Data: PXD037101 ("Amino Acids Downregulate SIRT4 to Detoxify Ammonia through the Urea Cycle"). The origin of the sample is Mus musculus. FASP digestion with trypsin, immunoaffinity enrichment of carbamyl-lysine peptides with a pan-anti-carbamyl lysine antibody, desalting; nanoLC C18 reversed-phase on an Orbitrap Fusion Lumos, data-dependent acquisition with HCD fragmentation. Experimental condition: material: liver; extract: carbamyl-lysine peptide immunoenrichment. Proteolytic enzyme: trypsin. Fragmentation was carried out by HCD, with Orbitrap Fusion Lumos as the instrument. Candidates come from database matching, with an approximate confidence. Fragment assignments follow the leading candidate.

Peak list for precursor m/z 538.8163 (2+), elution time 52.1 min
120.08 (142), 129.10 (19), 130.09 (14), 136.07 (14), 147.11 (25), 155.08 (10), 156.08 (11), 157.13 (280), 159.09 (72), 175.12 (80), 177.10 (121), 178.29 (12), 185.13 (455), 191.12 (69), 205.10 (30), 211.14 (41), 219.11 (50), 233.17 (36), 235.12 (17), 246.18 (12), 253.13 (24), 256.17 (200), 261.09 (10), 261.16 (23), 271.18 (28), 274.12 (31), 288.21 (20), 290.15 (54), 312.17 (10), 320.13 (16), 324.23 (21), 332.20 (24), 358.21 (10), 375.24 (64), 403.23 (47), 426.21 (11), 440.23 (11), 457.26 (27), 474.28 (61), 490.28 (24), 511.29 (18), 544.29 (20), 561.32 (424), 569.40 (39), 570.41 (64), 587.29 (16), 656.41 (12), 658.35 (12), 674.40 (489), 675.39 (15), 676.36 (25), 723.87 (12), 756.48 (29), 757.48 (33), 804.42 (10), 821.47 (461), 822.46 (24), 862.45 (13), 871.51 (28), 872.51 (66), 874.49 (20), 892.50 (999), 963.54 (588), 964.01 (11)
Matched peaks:
y1 +R: 175.12
y2 +L: 288.21
y3 +W: 474.28
y4 +S: 561.32
y5 +I: 674.40
y6 +F: 821.47
y7 +A: 892.50
y8 +A: 963.54
b2 +IA: 185.13
b3 +A: 256.17
b4 +F: 403.23
y2-NH3: 271.18
y3-NH3: 457.26
y4-NH3: 544.29
y7-H2O: 874.49
a2: 157.13
a4: 375.24
internal-AF-CO: 191.12
internal-AF: 219.11
internal-FI-CO: 233.17
internal-FI: 261.16
internal-SW: 274.12
internal-AAF: 290.15
internal-AFI: 332.20
immonium F: 120.08
immonium W: 159.09
What it could be:
* IAAFISWLR (0.99)
PTMs: none
Calculated monoisotopic mass: 1075.6179 Da
Precursor mass error: +0.2 ppm
Share of listed intensity explained: 84%
Protein: Protein transport protein Sec24A (Sec24a, Q3U2P1)
Organism: Mus musculus
Precursor neutral mass: 1075.618 Da
Order taken from the database: none